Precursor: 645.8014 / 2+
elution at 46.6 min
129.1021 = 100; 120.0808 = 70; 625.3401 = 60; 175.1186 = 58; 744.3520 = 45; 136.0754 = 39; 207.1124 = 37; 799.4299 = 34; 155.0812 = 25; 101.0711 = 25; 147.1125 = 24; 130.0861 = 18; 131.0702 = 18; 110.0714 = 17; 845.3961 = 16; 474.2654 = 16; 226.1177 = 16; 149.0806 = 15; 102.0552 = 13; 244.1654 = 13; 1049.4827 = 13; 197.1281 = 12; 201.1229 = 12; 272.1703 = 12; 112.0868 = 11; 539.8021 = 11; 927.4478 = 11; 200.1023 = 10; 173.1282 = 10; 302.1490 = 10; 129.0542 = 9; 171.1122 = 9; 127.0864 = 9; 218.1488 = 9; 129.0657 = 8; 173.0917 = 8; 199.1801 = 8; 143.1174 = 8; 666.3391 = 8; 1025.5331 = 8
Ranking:
- GSPGFTPEDLDR - 90%
Chemical formula: C55H83N15O21 | Calculated monoisotopic mass: 1289.5888 Da | Error: -0.4 ppm | Cleavages seen: 4 of 11 | Taxon: Mus musculus | Observed mass: 1289.588 Da
Assigned peaks: imm. E at 102.06, imm. R-NH3 at 112.09, imm. F at 120.08, y1 at 175.12, internal-PGF at 302.15, y6 at 744.35, y7 at 845.40, y9 at 1049.48

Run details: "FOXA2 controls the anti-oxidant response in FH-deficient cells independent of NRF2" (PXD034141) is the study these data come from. The biological source of the sample is Mus musculus. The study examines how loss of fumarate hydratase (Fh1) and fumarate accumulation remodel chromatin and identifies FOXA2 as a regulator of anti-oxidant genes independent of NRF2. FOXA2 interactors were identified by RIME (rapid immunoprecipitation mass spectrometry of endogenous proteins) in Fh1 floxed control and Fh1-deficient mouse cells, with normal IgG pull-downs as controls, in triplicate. The sample: strain: Fh1fl/fl cell line; material: cells; genotype: wild type (Fh1 floxed); time: 48 hours culture; extract: RIME immunoprecipitation, on-bead tryptic digest. Digestion was done with trypsin. MS/MS on Q Exactive HF, fragmentation by HCD.